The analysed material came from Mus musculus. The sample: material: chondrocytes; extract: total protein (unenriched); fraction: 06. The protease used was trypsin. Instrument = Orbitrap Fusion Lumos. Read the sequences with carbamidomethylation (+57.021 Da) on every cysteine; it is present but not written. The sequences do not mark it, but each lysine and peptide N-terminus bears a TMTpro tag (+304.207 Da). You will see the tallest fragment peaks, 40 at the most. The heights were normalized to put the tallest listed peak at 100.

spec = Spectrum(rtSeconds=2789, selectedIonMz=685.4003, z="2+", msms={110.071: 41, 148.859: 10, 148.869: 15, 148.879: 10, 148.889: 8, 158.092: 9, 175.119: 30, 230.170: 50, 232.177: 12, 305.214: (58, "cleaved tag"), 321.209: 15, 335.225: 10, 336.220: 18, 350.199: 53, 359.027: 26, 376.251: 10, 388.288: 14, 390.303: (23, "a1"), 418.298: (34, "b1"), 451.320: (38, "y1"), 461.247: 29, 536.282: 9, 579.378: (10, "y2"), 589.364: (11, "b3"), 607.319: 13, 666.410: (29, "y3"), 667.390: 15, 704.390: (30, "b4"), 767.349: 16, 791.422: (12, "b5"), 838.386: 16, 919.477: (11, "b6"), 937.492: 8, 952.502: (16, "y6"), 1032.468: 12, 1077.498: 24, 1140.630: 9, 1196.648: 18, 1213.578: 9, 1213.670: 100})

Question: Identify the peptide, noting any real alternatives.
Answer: LGNDSQK (99%)

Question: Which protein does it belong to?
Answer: Adenylyltransferase and sulfurtransferase MOCS3 (Mocs3, A2BDX3), residues 414 to 420.